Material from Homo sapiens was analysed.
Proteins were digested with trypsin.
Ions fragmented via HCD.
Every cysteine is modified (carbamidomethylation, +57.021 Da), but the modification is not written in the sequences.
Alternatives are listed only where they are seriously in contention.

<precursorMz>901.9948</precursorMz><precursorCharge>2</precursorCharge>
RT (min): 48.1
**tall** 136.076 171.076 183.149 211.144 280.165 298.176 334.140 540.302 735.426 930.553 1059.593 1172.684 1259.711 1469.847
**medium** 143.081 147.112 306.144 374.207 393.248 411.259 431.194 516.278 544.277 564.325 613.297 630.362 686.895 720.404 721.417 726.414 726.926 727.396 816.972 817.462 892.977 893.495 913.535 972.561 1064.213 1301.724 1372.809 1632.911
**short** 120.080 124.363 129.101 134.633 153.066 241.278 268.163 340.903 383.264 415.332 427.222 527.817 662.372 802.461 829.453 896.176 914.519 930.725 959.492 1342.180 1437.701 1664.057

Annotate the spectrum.
- 120.080: imm. F
- 129.101: y1-H2O
- 136.076: imm. Y
- 143.081: a2
- 147.112: y1
- 153.066: b2-H2O
- 171.076: b2
- 183.149: internal PL-CO
- 211.144: internal PL
- 280.165: internal PLS-H2O
- 298.176: internal PLS
- 306.144: a3
- 334.140: b3
- 374.207: internal YPL
- 411.259: internal PLSI
- 427.222: internal SIEP
- 431.194: b4
- 516.278: a5
- 540.302: internal PLSIE
- 544.277: b5
- 564.325: y4
- 613.297: b6-H2O
- 630.362: y11^2+
- 686.895: y12^2+
- 726.414: y13-H2O^2+
- 735.426: y13^2+
- 913.535: y8-NH3
- 930.553: y8
- 1059.593: y9
- 1172.684: y10
- 1259.711: y11
- 1372.809: y12
- 1469.847: y13
- 1632.911: y14

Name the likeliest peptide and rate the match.
[+42.0106]-GAYPLSIEPIGVRFNK
Estimated confidence: firm
Alternatives: none